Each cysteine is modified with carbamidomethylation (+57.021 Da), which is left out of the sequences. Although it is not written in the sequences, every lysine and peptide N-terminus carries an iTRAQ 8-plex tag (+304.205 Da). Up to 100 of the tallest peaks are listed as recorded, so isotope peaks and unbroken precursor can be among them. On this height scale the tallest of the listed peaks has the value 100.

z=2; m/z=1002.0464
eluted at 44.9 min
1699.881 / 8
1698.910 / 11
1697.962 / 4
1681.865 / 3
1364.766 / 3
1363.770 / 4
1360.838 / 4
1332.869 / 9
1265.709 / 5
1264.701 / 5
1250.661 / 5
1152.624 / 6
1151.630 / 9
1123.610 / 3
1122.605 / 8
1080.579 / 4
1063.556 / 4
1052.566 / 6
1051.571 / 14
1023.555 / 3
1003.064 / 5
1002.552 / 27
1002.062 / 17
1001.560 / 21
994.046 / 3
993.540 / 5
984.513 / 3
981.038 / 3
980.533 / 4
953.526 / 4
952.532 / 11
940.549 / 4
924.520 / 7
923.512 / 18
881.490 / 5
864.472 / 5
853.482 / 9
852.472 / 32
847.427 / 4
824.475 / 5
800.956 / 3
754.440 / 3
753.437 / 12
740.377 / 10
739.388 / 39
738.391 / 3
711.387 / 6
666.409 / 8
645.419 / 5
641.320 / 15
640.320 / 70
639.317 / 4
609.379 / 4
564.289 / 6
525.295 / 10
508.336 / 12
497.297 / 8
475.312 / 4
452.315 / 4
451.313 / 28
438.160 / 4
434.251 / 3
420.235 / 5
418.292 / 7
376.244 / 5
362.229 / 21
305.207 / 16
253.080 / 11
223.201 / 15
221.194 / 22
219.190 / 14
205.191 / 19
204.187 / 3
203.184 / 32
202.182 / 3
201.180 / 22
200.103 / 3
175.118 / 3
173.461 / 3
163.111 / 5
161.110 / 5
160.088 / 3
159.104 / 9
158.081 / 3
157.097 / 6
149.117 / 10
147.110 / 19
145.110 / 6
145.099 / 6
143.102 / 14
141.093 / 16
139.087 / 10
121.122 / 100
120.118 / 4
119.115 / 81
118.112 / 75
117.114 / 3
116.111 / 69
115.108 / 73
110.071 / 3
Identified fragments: 115.108 (reporter), 116.111 (reporter), 117.114 (reporter), 118.112 (reporter), 119.115 (reporter), 120.118 (reporter), 121.122 (reporter), 200.103 (internal-AQ), 362.229 (b1), 451.313 (y1), 452.315 (y1 13C), 497.297 (a2), 508.336 (y2), 525.295 (b2), 609.379 (y3), 640.320 (b3), 641.320 (b3 13C), 666.409 (y4), 739.388 (b4), 753.437 (y5), 754.440 (y5 13C), 824.475 (a5), 852.472 (b5), 853.482 (b5 13C), 864.472 (y6-17), 881.490 (y6), 923.512 (b6), 924.520 (b6 13C), 952.532 (y7), 993.540 (p-17^2), 994.046 (p-17^2 13C), 1051.571 (b7), 1052.566 (b7 13C), 1063.556 (y8-17), 1080.579 (y8), 1122.605 (b8), 1123.610 (b8 13C), 1151.630 (y9), 1152.624 (y9 13C), 1250.661 (b9), 1264.701 (y10), 1265.709 (y10 13C), 1363.770 (y11), 1364.766 (y11 13C)
Candidate: GYDVIAQAQSGTGK (very high, 99%)
Mods: only the fixed ones; Calculated monoisotopic mass: 2002.0945 Da; Explained intensity: 63%; Precursor neutral mass: 2002.078 Da; Order not shown by the fragments: none

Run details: The sample under study is from Sus scrofa domesticus. Recorded for this sample: run type: fraction series; strain: Duroc x Landrace x Large White crossbred; material: longissimus dorsi skeletal muscle; multiplexed diets: control (1.31% lysine), lysine deficiency (0.83% lysine), lysine rescue, pooled reference; fraction: 14. Proteolysis: trypsin. These are HCD spectra acquired on Orbitrap Fusion.